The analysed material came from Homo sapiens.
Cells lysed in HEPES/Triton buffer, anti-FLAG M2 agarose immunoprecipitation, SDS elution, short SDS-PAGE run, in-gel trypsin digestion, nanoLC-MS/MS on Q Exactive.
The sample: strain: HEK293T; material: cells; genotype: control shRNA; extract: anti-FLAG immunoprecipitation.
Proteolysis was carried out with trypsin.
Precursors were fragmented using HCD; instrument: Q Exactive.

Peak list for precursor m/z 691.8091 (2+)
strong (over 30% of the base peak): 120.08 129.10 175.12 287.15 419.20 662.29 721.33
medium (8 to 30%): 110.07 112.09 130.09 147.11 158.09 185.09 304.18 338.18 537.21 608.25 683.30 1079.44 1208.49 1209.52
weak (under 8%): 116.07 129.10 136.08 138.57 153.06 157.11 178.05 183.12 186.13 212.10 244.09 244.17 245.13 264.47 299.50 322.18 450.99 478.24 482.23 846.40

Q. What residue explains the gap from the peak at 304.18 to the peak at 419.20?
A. The gap equals 115.02 and corresponds to aspartate (D), which has a residue mass of 115.03.

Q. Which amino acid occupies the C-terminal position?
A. Arginine, written R.

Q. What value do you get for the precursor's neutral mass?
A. Evaluating 2 × (m/z − 1.00728) gives 1381.604 Da.

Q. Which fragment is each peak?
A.
- 175.12: y1 +R
- 537.21: y4 +SC[Carbamidomethyl]D
- 608.25: y5 +A
- 721.33: y6 +L
- 1079.44: y9 +DQD
- 304.18: b2 +FR
- 419.20: b3 +D
- 662.29: b5 +QD
- 846.40: b7 +LA
- 1208.49: b10 +SC[Carbamidomethyl]D
- 157.11: y1-H2O
- 158.09: y1-NH3
- 287.15: b2-NH3
- 683.30: precursor-NH3^2
- 244.09: int(DQ)
- 112.09: imm R-NH3
- 120.08: imm F

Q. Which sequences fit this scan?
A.
1. FRDQDLASC[Carbamidomethyl]DR 99%

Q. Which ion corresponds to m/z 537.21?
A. What appears at m/z 537.21 is y4, namely the last 4 residues (SCDR), charge 1+.